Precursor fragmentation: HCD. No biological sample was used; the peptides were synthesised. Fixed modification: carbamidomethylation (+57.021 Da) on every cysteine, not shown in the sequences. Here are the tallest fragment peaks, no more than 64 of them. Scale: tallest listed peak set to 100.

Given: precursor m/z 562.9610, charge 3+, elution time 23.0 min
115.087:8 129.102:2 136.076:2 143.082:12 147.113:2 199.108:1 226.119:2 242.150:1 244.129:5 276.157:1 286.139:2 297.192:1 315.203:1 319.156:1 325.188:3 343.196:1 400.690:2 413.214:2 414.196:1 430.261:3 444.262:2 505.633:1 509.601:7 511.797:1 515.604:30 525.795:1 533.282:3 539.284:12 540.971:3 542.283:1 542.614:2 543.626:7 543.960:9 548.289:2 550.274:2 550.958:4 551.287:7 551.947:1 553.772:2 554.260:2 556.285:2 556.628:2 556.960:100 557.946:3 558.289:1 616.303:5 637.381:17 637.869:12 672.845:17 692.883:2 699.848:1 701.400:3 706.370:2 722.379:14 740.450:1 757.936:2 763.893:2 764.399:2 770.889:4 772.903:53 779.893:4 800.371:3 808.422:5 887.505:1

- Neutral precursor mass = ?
  Take the m/z, subtract 1.00728, multiply what remains by 3, and you get 1685.861 Da.

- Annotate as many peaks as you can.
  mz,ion
115.087,a2
129.102,y1-H2O
136.076,imm Y
143.082,b2
147.113,y1
226.119,b3-H2O
244.129,b3
276.157,y2
315.203,a4
319.156,y5++
325.188,b4-H2O
343.196,b4
400.690,y6++
413.214,y3
444.262,b8++
515.604,y12+++
525.795,b9++
539.284,y13+++
550.274,y4
556.960,parent-H2O+++
616.303,y9++
672.845,y10++
706.370,b12++
722.379,y11++
740.450,b7
763.893,y12-H2O++
764.399,y12-NH3++
770.889,b13++
772.903,y12++
800.371,y6
808.422,y13++
887.505,b8

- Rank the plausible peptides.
  #1 AATVLRQFYSHHEK, probability 99%